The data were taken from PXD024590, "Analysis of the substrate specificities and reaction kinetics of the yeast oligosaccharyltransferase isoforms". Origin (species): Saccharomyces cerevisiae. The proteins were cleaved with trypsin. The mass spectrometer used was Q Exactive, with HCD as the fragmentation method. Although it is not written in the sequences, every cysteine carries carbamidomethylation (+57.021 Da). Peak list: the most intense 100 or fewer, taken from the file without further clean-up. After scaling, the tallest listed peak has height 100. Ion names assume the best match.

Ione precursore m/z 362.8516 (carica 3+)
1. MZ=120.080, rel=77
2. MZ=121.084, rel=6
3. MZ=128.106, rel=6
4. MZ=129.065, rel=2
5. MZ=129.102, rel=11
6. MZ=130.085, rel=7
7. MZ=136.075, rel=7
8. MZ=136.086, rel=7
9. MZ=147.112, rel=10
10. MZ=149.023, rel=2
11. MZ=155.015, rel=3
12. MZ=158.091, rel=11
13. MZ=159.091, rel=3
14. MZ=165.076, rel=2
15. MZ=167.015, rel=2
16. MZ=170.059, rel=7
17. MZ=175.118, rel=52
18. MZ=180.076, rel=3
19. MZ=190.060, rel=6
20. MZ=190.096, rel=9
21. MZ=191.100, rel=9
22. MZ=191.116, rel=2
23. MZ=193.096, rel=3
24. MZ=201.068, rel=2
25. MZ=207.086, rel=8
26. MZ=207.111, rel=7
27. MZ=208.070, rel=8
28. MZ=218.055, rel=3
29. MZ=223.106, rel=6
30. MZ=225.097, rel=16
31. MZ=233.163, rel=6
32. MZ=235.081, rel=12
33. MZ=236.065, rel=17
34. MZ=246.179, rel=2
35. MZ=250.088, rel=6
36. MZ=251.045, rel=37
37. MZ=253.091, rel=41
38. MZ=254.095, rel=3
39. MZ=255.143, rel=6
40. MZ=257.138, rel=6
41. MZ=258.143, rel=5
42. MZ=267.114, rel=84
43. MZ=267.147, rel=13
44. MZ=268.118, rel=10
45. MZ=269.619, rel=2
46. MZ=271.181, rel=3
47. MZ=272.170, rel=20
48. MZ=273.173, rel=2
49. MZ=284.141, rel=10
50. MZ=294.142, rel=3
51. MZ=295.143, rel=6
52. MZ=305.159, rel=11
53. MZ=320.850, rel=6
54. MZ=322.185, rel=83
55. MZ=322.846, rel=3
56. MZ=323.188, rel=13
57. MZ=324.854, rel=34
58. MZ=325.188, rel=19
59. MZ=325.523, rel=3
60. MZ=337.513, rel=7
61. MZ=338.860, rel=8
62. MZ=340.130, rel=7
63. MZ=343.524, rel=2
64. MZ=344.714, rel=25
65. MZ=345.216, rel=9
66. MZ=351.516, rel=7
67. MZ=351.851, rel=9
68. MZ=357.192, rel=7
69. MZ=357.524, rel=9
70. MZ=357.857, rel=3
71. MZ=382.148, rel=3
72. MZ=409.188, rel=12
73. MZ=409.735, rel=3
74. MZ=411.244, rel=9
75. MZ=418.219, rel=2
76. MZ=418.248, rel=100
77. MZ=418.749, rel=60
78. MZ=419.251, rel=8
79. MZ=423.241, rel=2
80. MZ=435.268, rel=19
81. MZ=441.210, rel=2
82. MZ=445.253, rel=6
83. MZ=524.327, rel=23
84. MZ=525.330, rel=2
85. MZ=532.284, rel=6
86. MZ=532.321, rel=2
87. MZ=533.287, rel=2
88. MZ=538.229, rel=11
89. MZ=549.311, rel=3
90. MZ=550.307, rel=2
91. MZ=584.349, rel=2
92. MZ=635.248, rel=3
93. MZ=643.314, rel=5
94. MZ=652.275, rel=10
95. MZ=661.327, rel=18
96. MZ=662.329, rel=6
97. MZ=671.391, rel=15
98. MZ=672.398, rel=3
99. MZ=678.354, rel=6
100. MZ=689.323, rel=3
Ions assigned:
120.08	F immonium
121.08	F immonium M+1
136.08	Y immonium
158.09	y_1-NH3
175.12	y_1
305.16	y_2-NH3
322.19	y_2
323.19	y_2 M+1
435.27	y_3
532.28	y_4-NH3
533.29	y_4-NH3 M+1
538.23	b_4
549.31	y_4
635.25	b_5-NH3
652.28	b_5
Interpretation: M(+15.99)NLYNLFR
How sure: 95%
Other possibilities: none in contention
PTMs: oxidation on M1 | Calculated mass: 1085.5328 Da | Error: +0.2 ppm | Explained intensity: 26% | Residues the ladder does not order: M1-Y4